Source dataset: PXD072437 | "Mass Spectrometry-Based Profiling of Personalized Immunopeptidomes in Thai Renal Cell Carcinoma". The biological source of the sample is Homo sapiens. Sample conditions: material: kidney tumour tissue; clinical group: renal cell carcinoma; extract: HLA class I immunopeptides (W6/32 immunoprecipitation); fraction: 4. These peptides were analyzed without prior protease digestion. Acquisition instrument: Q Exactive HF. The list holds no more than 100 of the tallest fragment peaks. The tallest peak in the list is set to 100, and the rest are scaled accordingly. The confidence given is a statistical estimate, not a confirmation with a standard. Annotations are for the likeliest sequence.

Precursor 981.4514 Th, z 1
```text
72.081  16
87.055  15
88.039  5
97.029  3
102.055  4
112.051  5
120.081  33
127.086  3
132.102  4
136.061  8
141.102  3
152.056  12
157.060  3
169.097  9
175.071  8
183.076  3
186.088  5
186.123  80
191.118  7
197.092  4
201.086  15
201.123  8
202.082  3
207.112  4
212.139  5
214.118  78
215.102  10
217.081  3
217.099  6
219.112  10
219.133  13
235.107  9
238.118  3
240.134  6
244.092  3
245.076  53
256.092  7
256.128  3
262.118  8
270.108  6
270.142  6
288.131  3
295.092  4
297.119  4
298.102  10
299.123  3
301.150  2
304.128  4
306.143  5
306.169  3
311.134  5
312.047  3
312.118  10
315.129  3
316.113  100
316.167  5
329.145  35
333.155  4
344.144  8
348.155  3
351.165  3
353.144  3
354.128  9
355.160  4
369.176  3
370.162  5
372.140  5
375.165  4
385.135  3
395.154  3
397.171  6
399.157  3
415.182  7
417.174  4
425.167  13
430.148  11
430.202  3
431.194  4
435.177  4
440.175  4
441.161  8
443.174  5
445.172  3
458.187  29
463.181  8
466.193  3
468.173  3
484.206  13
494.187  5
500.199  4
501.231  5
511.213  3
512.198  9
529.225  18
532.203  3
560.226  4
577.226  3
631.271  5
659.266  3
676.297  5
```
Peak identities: 132.102 -> y1 +L, 219.133 -> y2 +S, 306.169 -> y3 +S, 214.118 -> b2 +NV, 329.145 -> b3 +D, 458.187 -> b4 +E, 529.225 -> b5 +A, 676.297 -> b6 +F, 201.123 -> y2-H2O, 440.175 -> b4-H2O, 441.161 -> b4-NH3, 511.213 -> b5-H2O, 512.198 -> b5-NH3, 659.266 -> b6-NH3, 87.055 -> a1, 186.123 -> a2, 301.150 -> a3, 501.231 -> a5, 298.102 -> int(DEA-H2O), 306.143 -> int(AFS), 316.113 -> int(DEA), 344.144 -> int(VDE), 348.155 -> int(EAF), 415.182 -> int(VDEA), 463.181 -> int(DEAF), 72.081 -> imm(V), 88.039 -> imm(D), 102.055 -> imm(E), 120.081 -> imm(F)
Proposed peptide: NVDEAFSSL
ID confidence: confident
Molecular formula: C42H64N10O17 | Explained intensity: 56% | Bond coverage: 7 of 8 | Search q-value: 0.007 | Observed mass: 980.444 Da